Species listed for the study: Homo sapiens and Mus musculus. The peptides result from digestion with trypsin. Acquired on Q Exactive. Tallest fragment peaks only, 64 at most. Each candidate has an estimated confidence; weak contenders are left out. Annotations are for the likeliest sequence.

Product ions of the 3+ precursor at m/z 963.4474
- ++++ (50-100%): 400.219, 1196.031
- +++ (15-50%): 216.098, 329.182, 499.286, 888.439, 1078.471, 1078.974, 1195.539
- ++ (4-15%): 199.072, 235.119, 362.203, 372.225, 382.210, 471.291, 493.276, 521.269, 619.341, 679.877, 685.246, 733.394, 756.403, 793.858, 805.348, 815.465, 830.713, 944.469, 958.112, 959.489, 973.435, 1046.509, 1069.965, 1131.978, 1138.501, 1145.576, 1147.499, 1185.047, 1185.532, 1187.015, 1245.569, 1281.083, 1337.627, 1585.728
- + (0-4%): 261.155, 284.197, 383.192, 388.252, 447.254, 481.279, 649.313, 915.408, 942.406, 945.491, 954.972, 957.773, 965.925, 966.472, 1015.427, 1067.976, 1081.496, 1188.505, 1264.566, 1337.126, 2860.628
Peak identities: {"199.072": "b2-17", "216.098": "b2", "235.119": "int. PH", "261.155": "y2", "284.197": "int. LAV", "329.182": "b3", "362.203": "y3", "372.225": "a4", "382.210": "b4-18", "383.192": "b4-17", "400.219": "b4", "471.291": "a5", "481.279": "b5-18", "499.286": "b5", "619.341": "y6", "733.394": "b7", "756.403": "y7", "944.469": "y9", "957.773": "prec-17^3", "958.112": "prec-17^3 iso1", "959.489": "b9", "1069.965": "y20-17^2", "1078.471": "y20^2", "1078.974": "y20^2 iso1", "1081.496": "y10", "1138.501": "y21-17^2", "1187.015": "y22-17^2", "1195.539": "y22^2", "1337.126": "y25^2", "1585.728": "y15"}
Candidate sequences: {"SQLAVPHPETQDSSTQTDTSHSGITNK with a sodium ion in place of a proton (+21.982 Da) (unlocalised)": 0.90}